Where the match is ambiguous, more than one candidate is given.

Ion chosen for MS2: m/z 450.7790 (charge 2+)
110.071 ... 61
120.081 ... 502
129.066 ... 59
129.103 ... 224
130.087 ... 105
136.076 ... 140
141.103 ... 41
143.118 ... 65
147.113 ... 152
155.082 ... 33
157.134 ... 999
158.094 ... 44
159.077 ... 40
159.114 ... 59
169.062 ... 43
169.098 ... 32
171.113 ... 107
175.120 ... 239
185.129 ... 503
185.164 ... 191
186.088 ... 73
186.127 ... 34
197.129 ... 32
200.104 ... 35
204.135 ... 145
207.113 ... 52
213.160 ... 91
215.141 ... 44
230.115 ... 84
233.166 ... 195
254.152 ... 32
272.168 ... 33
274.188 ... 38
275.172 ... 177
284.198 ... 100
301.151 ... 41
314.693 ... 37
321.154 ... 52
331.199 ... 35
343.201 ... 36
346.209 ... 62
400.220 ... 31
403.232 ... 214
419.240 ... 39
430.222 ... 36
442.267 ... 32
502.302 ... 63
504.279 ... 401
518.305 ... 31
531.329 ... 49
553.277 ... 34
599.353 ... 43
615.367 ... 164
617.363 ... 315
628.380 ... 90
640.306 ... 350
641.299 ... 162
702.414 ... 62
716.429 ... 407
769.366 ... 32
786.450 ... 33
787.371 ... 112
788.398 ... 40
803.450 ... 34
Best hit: AIVLTGAAGK
Confidence in the match: confident
PTMs: none
Elemental formula: C40H73N11O12
Monoisotopic mass: 899.5440 Da
Precursor error: -0.6 ppm
Matched intensity: 58%
Backbone bonds with an ion: 8 of 9
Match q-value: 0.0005
Explained peaks: 129.066 -> internal GA, 129.103 -> y1-H2O, 130.087 -> y1-NH3, 147.113 -> y1, 157.134 -> a2, 159.077 -> internal TG, 185.129 -> b2, 185.164 -> internal IV-CO, 197.129 -> internal LT-H2O, 200.104 -> internal GAA, 204.135 -> y2, 213.160 -> internal IV, 215.141 -> internal LT, 230.115 -> internal TGA, 275.172 -> y3, 284.198 -> b3, 301.151 -> internal TGAA, 343.201 -> internal LTGA, 346.209 -> y4, 403.232 -> y5, 442.267 -> prec-NH3++, 504.279 -> y6, 599.353 -> y7-H2O, 617.363 -> y7, 716.429 -> y8

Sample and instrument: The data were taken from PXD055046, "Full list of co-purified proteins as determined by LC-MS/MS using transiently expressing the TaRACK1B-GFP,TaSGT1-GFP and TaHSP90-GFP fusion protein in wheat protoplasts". The sample material stems from Triticum aestivum. GFP-tagged wheat proteins TaRACK1B, TaSGT1 and TaHSP90 were transiently expressed in wheat protoplasts and immunoprecipitated to identify their co-purifying interacting proteins by LC-MS/MS. Each run holds the pull-down of one bait protein. The sample: material: protoplasts; genotype: transient expression of TaSGT1-GFP; treatment: bait TaSGT1-GFP; time: 16 h after transfection; extract: immunoprecipitation eluate. Proteolysis was carried out with trypsin. Fragmented using HCD.